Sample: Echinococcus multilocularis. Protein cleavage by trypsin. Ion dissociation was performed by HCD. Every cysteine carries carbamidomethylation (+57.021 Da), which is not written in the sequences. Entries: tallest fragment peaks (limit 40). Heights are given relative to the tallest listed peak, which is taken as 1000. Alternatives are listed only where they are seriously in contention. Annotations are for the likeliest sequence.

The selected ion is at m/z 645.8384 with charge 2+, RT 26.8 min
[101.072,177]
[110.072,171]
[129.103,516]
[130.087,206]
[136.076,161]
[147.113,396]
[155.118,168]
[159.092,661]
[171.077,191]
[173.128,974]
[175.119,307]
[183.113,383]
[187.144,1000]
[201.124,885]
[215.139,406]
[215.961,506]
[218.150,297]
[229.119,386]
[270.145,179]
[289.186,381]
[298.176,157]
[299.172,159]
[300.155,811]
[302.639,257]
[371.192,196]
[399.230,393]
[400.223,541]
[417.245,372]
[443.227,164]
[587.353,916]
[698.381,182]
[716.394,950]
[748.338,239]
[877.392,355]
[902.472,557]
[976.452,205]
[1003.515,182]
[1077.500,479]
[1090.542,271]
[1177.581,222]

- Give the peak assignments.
  101.07 = Imm-Q, 129.10 = y1-H2O, 130.09 = y1-NH3, 147.11 = y1, 159.09 = Imm-W, 173.13 = a2, 183.11 = b2-H2O, 201.12 = b2, 218.15 = y2, 270.15 = b3-H2O, 289.19 = y3, 299.17 = internal GIQ, 300.16 = internal EGI, 371.19 = b4-H2O, 400.22 = y4-NH3, 417.25 = y4, 443.23 = y8-NH3++, 587.35 = y6, 698.38 = y7-H2O, 716.39 = y7, 902.47 = y8, 1003.52 = y9, 1090.54 = y10, 1177.58 = y11

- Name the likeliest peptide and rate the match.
  LSSTWEGIQAAK [99%]

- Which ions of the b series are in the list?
  b2.

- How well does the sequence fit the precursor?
  Referenced to the computed m/z of 645.8381, the error is +0.5 ppm.